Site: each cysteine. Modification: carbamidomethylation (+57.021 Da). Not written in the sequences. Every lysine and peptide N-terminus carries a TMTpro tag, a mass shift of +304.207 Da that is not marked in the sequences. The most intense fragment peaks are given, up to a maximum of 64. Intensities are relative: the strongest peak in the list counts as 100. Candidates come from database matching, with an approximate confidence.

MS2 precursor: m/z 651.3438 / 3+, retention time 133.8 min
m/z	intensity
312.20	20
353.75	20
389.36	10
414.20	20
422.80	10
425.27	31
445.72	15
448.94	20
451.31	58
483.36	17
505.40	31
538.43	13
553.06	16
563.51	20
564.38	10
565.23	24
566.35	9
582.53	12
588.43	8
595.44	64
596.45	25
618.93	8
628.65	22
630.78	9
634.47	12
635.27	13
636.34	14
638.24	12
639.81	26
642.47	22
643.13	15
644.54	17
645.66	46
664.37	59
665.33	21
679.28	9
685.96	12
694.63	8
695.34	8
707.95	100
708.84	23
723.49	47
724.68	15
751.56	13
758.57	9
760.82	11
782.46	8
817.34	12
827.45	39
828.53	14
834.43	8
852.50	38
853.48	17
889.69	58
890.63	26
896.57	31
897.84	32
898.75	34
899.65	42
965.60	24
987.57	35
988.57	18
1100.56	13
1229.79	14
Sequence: EMVYCLEQGLIHR (confidence 99%)
Modified residues: only the fixed ones | Formula: C79[13C]7H139N21[15N]2O24S2 | Theoretical neutral mass: 1950.9980 Da | Cleavages seen: 11 of 12 | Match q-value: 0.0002 | Organism: Homo sapiens | Stretches of unproven order: E1-M2
Assigned peaks:
ion	m/z
y2	312.20
y3	425.27
y8^2+	483.36
y4	538.43
y9^2+	563.51
b2	565.23
b2 iso1	566.35
y5	595.44
y5 iso1	596.45
p-H2O^3+	645.66
b3	664.37
b3 iso1	665.33
b8^2+	679.28
y11^2+	694.63
b9^2+	707.95
y6	723.49
y6 iso1	724.68
b4	827.45
b4 iso1	828.53
y7	852.50
y7 iso1	853.48
b12^2+	889.69
y8	965.60
b5	987.57
b5 iso1	988.57
b6	1100.56

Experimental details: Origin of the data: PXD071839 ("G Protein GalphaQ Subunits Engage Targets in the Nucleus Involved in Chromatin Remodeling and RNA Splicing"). The sample was prepared from Homo sapiens. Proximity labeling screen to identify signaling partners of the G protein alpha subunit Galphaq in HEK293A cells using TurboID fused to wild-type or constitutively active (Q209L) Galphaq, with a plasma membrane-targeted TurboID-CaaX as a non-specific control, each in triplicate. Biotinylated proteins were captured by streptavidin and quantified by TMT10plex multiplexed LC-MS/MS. Sample details: strain: HEK293A; material: cells; extract: streptavidin pulldown of biotinylated proteins; multiplexed conditions: Galphaq(Q209L)-TurboID, Galphaq(wild type)-TurboID, TurboID-CaaX control. For digestion, trypsin was used. Instrument: Orbitrap Fusion (fragmentation by CID). Fragment masses are of low resolution, good to about 0.5 m/z.